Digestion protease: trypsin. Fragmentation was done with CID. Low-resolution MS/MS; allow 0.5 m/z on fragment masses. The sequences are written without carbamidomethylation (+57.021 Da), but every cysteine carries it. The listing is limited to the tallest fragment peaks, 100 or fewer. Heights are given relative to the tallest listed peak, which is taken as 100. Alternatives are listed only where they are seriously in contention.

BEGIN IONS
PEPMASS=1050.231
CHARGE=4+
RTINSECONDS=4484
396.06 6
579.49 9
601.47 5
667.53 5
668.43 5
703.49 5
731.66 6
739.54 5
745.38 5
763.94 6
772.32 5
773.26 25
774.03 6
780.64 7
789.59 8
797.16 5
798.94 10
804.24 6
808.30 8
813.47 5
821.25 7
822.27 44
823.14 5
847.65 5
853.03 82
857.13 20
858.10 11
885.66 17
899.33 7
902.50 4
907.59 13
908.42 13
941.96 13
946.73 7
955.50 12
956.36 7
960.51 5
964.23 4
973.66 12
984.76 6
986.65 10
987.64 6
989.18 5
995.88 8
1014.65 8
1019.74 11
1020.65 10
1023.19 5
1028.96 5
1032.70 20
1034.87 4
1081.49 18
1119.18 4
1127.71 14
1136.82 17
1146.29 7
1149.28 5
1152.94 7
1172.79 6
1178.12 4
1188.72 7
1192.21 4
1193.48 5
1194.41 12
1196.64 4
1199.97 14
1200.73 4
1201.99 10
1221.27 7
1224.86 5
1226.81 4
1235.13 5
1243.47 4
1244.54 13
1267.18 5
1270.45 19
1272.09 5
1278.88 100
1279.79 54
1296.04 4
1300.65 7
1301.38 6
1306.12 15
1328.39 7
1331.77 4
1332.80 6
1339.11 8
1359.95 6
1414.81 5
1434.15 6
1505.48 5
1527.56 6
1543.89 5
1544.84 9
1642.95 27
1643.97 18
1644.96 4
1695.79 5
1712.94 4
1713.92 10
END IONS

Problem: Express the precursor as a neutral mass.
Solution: 4196.895 Da; that is (m/z − 1.00728) times 4.

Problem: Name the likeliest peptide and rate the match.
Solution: FK(+8.01)TTDYEK(+8.01)QEQEVPGLQSEMTPAPDCGETSYQGHQR(+10.01)
Conf.: 0.99

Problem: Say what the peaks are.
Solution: 579.49 is b9++, 601.47 is b5, 808.30 is y14++, 822.27 is b13++, 853.03 is y23+++, 857.13 is y15++, 885.66 is b23+++ or y7, 907.59 is y16++, 955.50 is b16++, 986.65 is y8, 987.64 is y8 iso1, 1019.74 is b17++, 1127.71 is b19++, 1199.97 is y31+++, 1201.99 is y21++, 1278.88 is y23++, 1414.81 is b11, 1543.89 is b12, 1544.84 is y13, 1642.95 is b13, 1643.97 is b13 iso1

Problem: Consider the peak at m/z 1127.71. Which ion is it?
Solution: Peak m/z 1127.71 -> b19++: the first 19 residues (FKTTDYEKQEQEVPGLQSE), charge 2+.